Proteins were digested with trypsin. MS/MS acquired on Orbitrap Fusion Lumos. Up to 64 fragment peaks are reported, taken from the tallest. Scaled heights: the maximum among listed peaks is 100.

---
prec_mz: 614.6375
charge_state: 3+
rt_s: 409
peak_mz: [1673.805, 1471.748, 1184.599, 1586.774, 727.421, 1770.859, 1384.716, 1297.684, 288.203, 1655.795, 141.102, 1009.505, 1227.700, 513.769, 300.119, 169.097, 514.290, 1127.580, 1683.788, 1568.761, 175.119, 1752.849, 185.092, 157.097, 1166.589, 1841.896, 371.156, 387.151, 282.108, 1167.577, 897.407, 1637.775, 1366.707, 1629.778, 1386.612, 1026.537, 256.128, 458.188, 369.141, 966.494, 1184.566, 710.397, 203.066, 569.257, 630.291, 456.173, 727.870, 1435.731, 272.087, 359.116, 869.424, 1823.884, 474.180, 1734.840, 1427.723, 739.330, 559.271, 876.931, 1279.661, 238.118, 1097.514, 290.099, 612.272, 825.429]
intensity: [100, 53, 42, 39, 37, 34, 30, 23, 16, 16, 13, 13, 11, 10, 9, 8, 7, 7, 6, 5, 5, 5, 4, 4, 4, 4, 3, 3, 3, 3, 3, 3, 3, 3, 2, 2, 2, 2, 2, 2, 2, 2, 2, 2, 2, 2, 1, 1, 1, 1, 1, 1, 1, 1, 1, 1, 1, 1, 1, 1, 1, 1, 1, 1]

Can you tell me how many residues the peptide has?
The peptide has 18 residues.

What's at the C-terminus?
R, arginine.

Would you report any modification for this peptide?
None.

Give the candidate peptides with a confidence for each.
* APSDSSLGTPSDGRPELR, probability 99%

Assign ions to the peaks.
y(16) 1673.81; y(14) 1471.75; y(11) 1184.60; y(15) 1586.77; y(6) 727.42; y(17) 1770.86; y(13) 1384.72; y(12) 1297.68; y(2) 288.20; y(16)-H2O 1655.80; a(2) 141.10; y(9)-NH3 1009.51; y(9)^2 513.77; internal-PSD 300.12; b(2) 169.10; y(10) 1127.58; y(15)-H2O 1568.76; y(1) 175.12; y(17)-H2O 1752.85; internal-PS 185.09; internal-PS-CO 157.10; y(11)-H2O 1166.59; prec 1841.90; b(4) 371.16; internal-PSDS 387.15; internal-PSD-H2O 282.11; y(11)-NH3 1167.58; y(13)-H2O 1366.71; y(9) 1026.54; b(3) 256.13; b(5) 458.19; y(6)-NH3 710.40; internal-SD 203.07; y(14)-NH3^2 727.87; internal-SDS-H2O 272.09; internal-PSDSS 474.18; y(17)-H2O^2 876.93; b(3)-H2O 238.12; internal-SDS 290.10

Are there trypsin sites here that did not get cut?
The peptide contains none.